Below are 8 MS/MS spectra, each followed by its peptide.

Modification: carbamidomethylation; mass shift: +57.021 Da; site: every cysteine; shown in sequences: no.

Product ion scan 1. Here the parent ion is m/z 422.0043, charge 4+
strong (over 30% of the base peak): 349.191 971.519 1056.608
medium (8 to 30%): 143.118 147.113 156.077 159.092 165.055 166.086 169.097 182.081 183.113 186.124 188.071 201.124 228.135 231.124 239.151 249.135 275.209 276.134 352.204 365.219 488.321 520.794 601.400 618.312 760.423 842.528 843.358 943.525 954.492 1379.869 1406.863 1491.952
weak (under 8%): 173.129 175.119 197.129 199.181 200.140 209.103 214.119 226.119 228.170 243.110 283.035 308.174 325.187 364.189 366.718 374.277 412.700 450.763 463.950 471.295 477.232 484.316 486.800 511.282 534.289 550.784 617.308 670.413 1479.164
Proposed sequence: KRRFDGPNIINVKK
Confidence in the match: 0.99
Molecular formula: C75H129N25O19
Backbone bonds with an ion: 8 of 13
Protein's organism: Caenorhabditis elegans
Fragment ions: 971.519 b8, 352.204 b5^2, 760.423 b6, 943.525 a8, 488.321 y4, 147.113 y1, 275.209 y2, 954.492 b8-NH3, 601.400 y5, 471.295 y4-NH3, 374.277 y3, 325.187 internal-PNI, 534.289 b9-NH3^2

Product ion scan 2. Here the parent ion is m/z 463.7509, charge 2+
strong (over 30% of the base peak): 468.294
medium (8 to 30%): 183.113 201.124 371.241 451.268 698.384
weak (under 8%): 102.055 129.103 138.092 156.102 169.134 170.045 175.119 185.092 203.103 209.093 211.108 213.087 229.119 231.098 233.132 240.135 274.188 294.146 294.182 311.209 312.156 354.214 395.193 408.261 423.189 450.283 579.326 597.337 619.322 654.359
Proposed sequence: EVTEPPVR
Confidence in the match: 0.99
Molecular formula: C40H67N11O14
Backbone bonds with an ion: 6 of 7
Protein's organism: Caenorhabditis elegans
Fragment ions: 468.294 y4, 201.124 a2, 698.384 y6, 371.241 y3, 451.268 y4-NH3, 312.156 b3-H2O, 175.119 y1, 203.103 internal-TE-CO, 211.108 b2-H2O, 231.098 internal-TE, 597.337 y5, 579.326 y5-H2O, 229.119 b2, 102.055 a1, 354.214 y3-NH3, 213.087 internal-TE-H2O, 450.283 y4-H2O, 294.182 internal-PPV, 274.188 y2

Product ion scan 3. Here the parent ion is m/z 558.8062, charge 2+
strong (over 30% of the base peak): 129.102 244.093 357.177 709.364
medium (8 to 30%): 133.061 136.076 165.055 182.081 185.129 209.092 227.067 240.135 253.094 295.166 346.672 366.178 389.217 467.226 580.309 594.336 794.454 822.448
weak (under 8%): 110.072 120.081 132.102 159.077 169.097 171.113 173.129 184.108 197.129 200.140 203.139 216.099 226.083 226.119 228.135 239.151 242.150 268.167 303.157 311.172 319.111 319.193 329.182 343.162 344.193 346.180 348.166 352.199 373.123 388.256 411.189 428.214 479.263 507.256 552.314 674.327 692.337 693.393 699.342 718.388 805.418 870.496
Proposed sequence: NKTIHDLLY
Confidence in the match: 0.98
Molecular formula: C51H81N13O15
Backbone bonds with an ion: 5 of 8
Protein's organism: Caenorhabditis elegans
Fragment ions: 709.364 b6, 822.448 b7, 794.454 a7, 182.081 y1, 136.076 Imm-Y, 467.226 internal-TIHD, 594.336 b5, 346.672 b6-NH3^2, 295.166 y2, 366.178 internal-IHD, 226.119 b2-NH3, 479.263 internal-IHDL, 110.072 Imm-H, 805.418 b7-NH3, 344.193 b3, 692.337 b6-NH3, 352.199 internal-TIH, 346.180 b6-H2O^2

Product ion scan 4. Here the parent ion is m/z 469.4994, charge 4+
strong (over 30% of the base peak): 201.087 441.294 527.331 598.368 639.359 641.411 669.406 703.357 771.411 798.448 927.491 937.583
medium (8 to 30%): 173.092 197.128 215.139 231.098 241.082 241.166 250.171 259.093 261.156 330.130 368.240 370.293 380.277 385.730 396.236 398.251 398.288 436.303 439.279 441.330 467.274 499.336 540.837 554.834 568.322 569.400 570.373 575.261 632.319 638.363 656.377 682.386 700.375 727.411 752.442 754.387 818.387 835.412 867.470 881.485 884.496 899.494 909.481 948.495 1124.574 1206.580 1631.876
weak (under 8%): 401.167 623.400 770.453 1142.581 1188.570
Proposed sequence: RKIEAAEEIAERM[Oxidation]AKN
Confidence in the match: 0.99
Molecular formula: C77H135N25O27S
Backbone bonds with an ion: 8 of 15
Protein's organism: Caenorhabditis elegans
Fragment ions: 598.368 b5, 927.491 b8, 641.411 a6, 527.331 b4, 669.406 b6, 798.448 b7, 771.411 y7-CH4SO, 835.412 y7, 370.293 a3, 380.277 b3-H2O, 884.496 y8-CH4SO, 570.373 a5, 948.495 y8, 818.387 y7-NH3, 330.130 internal-AEE, 398.288 b3, 499.336 a4, 909.481 b8-H2O, 899.494 a8, 1206.580 y10, 700.375 y6-CH4SO, 261.156 y2, 770.453 a7, 1188.570 y10-H2O, 401.167 internal-EAAE, 1142.581 y10-CH4SO

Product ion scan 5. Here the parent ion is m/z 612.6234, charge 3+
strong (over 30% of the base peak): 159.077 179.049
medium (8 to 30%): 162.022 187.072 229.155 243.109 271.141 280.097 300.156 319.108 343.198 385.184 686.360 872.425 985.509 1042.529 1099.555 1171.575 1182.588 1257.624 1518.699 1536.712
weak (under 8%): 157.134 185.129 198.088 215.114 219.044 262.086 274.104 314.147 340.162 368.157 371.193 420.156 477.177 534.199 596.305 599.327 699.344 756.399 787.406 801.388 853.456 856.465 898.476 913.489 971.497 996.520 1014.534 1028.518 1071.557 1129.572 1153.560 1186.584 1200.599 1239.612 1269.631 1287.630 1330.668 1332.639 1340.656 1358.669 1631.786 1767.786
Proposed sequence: DAIADGRAKTGDLGGTGTC
Confidence in the match: 0.90
Molecular formula: C72H122N24O30S
Backbone bonds with an ion: 8 of 18
Protein's organism: Caenorhabditis elegans
Fragment ions: 179.049 y1, 159.077 a2, 187.072 b2, 300.156 b3, 319.108 y3-H2O, 280.097 y2, 343.198 a4, 1518.699 y16-H2O, 1171.575 b12, 1536.712 y16, 262.086 y2-H2O, 185.129 internal-AI, 274.104 internal-TGD, 157.134 internal-AI-CO, 534.199 y6-H2O, 699.344 b7, 420.156 y4-H2O, 898.476 b9, 1332.639 y14-H2O, 1631.786 y17-H2O, 371.193 b4, 1153.560 b12-H2O, 477.177 y5-H2O

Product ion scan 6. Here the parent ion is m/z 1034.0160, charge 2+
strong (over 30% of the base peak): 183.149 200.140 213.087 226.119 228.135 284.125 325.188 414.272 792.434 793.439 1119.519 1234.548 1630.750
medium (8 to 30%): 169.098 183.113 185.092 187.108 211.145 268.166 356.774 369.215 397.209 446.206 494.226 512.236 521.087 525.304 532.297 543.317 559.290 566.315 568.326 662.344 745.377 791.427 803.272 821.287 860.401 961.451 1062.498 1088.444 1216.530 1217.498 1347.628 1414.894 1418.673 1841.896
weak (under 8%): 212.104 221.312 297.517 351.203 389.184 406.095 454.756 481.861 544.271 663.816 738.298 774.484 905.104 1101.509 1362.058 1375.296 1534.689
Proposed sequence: NIPIPDALNGTTDSDEPAVK
Confidence in the match: 0.90
Molecular formula: C88H143N23O34
Backbone bonds with an ion: 9 of 19
Protein's organism: Caenorhabditis elegans
Fragment ions: 284.125 internal-PDA, 200.140 a2, 414.272 y4, 1119.519 y11, 228.135 b2, 325.188 b3, 745.377 y7, 543.317 y5, 961.451 y9, 397.209 internal-IPDA, 525.304 y5-H2O, 860.401 y8, 268.166 internal-PAV, 1216.530 y12-NH3, 1062.498 y10, 1101.509 y11-H2O

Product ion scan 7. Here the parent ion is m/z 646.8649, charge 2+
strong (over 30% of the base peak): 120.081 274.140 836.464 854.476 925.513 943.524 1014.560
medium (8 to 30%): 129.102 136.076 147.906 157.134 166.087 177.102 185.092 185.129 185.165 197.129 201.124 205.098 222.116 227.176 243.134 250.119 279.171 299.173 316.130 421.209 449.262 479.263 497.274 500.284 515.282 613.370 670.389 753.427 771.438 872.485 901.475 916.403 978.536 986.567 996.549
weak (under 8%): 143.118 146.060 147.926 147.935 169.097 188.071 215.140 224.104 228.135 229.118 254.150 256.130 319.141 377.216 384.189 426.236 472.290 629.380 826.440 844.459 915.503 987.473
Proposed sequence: KSNVALGTTAAIF
Confidence in the match: 0.99
Molecular formula: C58H97N15O18
Backbone bonds with an ion: 8 of 12
Protein's organism: Caenorhabditis elegans
Fragment ions: 854.476 b9-H2O, 1014.560 b11, 943.524 b10, 925.513 b10-H2O, 274.140 internal-TTA, 120.081 Imm-F, 996.549 b11-H2O, 613.370 b6, 279.171 y2, 157.134 internal-AL-CO, 166.087 y1, 872.485 b9, 500.284 b5, 753.427 b8-H2O, 771.438 b8, 185.129 internal-AL, 670.389 b7, 986.567 a11, 377.216 b8-H2O^2, 472.290 a5, 256.130 internal-TTA-H2O

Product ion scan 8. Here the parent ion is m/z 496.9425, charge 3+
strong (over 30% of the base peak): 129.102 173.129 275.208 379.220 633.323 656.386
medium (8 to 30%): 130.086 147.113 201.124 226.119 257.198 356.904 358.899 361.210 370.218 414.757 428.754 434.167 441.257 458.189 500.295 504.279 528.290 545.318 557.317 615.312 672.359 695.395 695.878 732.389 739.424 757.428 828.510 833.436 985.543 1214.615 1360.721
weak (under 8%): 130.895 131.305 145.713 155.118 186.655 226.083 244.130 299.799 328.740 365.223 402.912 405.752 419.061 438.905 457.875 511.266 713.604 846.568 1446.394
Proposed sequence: VNRASKTVENDKK
Confidence in the match: 0.99
Molecular formula: C61H109N21O22
Backbone bonds with an ion: 9 of 12
Protein's organism: Caenorhabditis elegans
Fragment ions: 129.102 y1-H2O, 656.386 b6, 275.208 y2, 633.323 y5, 379.220 b7^2, 173.129 internal-TV-CO, 732.389 y6, 370.218 b3, 528.290 b5, 504.279 y4, 130.086 y1-NH3, 1214.615 b11, 833.436 y7, 615.312 y5-H2O, 201.124 internal-TV, 147.113 y1, 458.189 internal-VEND, 428.754 b8^2, 500.295 a5, 757.428 b7, 739.424 b7-H2O, 257.198 y2-H2O, 985.543 b9, 441.257 b4, 244.130 y4-NH3^2, 511.266 b5-NH3

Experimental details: The biological material was derived from Caenorhabditis elegans. Digestion was done with chymotrypsin.